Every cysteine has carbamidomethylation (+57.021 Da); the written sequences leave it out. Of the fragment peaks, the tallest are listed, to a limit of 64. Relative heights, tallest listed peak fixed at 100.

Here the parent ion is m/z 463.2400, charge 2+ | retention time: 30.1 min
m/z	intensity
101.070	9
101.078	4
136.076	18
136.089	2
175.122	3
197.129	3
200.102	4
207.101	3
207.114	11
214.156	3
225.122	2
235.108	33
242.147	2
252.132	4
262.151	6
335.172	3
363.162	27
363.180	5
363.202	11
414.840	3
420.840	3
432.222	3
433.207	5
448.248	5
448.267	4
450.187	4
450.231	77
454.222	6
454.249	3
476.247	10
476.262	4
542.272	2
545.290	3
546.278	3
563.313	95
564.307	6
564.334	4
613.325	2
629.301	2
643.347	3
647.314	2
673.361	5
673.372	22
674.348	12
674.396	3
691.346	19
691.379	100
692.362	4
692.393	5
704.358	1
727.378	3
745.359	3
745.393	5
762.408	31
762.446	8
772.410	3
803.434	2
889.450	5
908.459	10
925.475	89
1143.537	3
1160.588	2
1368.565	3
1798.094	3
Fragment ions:
y1 +R: 175.122
y2 +S: 262.151
y3 +T: 363.202
y4 +S: 450.231
y5 +I: 563.313
y6 +Q: 691.379
y7 +A: 762.408
b2 +YA: 235.108
b3 +Q: 363.162
b4 +I: 476.247
y4-H2O: 432.222
y4-NH3: 433.207
y5-NH3: 546.278
y6-H2O: 673.361
y6-NH3: 674.348
y7-NH3: 745.393
b6-NH3: 647.314
a2: 207.114
a3: 335.172
precursor: 925.475
internal AQ: 200.102
immonium Q: 101.070
immonium Y: 136.076
Best candidate: YAQISTSR (prob. 99%)
Elemental formula: C39H64N12O14; Precursor error: -1.1 ppm; Explained intensity: 76%; Cleavages seen: 7 of 7; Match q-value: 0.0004; Taxon: Fasciola hepatica; Neutral mass: 924.465 Da; Residues the ladder does not order: none

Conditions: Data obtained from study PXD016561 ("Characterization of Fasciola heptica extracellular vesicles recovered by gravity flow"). Species of origin: Fasciola hepatica. The study characterises the protein cargo of extracellular vesicles released in vitro by adult Fasciola hepatica and isolated by a gravity flow dialysis method, comparing it with vesicles from differential centrifugation, and tests their immunomodulatory effects on murine dendritic cells. The deposited data are a shotgun proteomics identification of the gravity-flow vesicles. Sample details: material: extracellular vesicles from excretory-secretory products; time: adult stage, 5 h culture; extract: gravity flow dialysis isolation. Cleaved with trypsin.